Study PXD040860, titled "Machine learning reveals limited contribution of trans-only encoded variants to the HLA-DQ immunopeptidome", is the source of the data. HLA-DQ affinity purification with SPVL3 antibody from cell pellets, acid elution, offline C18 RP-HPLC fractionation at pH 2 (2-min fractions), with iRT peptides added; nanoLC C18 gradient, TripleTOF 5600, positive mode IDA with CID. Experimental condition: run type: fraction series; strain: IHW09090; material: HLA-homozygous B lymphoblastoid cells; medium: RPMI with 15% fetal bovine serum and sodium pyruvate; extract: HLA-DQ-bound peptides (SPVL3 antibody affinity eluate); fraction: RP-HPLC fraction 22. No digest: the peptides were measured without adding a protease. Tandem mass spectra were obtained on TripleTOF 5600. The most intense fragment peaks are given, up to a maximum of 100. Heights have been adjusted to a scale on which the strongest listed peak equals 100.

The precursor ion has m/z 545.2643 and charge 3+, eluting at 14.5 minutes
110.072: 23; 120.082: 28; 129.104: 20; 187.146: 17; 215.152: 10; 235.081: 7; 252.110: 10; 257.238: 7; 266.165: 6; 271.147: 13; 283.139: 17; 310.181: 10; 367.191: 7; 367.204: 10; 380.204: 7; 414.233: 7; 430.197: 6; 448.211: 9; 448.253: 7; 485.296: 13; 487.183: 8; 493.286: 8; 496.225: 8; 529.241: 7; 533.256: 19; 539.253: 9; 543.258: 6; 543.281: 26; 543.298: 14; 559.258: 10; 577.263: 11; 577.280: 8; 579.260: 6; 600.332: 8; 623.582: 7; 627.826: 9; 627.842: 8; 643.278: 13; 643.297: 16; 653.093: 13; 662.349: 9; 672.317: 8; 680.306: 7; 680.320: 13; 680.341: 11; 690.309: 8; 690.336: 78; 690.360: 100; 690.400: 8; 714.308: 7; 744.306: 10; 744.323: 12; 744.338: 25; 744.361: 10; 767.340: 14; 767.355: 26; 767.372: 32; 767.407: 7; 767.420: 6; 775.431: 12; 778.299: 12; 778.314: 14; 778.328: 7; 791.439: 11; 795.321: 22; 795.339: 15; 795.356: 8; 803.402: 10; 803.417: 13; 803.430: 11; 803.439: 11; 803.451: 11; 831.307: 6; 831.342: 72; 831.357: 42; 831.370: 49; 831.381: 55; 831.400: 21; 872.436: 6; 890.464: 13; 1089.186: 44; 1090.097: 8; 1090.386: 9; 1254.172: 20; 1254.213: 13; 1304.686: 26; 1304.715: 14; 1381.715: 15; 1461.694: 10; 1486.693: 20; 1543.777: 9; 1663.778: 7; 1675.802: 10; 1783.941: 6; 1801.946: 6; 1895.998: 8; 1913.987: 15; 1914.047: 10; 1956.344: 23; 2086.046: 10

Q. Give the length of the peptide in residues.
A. Peptide length = 14 residues.

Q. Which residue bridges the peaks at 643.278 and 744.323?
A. Difference 101.045, in line with threonine (T) (residue mass 101.048).

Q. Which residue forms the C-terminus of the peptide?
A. K, lysine.

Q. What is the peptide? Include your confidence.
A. {"DGKIEFISTM(+15.99)EGYK": "confident"}

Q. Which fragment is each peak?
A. 690.336 is b6+, 831.357 is y7+, 120.082 is imm. F, 543.281 is b5+, 767.355 is y7-CH4SO+, 744.338 is b13++, 129.104 is y1-H2O+, 283.139 is b3-H2O+, 890.464 is b8+, 643.278 is y5+, 744.323 is y6+, 775.431 is a7+, 803.430 is b7+, 367.204 is y3+, 310.181 is y2+, 539.253 is precursor-H2O+++, 662.349 is a6+, 414.233 is b4+, 872.436 is b8-H2O+

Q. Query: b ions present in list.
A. b4, b5, b6, b7, b8 and b13.

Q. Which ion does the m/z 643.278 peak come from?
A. Assignment for m/z 643.278: y5+, i.e. the last 5 residues (MEGYK), charge 1+.

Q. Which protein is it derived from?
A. Gamma-glutamyl hydrolase (GGH, Q92820), residues 222 to 235.

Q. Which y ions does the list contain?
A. y2, y3, y5, y6 and y7.